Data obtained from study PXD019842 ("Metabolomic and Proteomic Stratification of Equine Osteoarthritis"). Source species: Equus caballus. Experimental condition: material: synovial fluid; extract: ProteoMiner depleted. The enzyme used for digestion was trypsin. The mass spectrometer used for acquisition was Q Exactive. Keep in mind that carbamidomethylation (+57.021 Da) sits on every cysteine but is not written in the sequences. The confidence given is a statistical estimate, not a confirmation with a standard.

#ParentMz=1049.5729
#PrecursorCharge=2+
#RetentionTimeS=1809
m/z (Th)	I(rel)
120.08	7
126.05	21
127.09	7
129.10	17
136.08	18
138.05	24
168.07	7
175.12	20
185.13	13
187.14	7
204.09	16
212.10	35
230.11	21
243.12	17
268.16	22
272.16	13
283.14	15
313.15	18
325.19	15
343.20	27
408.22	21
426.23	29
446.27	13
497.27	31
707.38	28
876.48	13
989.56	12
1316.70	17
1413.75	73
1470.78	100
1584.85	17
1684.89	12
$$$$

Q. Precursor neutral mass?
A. The neutral mass is 2097.131 Da, from (m/z − 1.00728) × 2.

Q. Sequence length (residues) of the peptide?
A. Peptide length = 21 residues.

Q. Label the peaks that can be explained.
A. 175.12 y1; 446.27 y4; 876.48 y8; 989.56 y9; 1316.70 y12; 1413.75 y13; 707.38 y13^2; 1470.78 y14; 1684.89 y16; 230.11 b3; 343.20 b4; 212.10 b3-H2O; 325.19 b4-H2O; 497.27 b6-H2O; 185.13 internal AL; 268.16 internal IGP; 272.16 internal SAL

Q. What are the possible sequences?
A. {"ASALATIGPPTELITSEVTAR": "99%"}

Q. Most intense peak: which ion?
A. The peak at m/z 1470.78 belongs to y14, i.e. the last 14 residues (GPPTELITSEVTAR), charge 1+.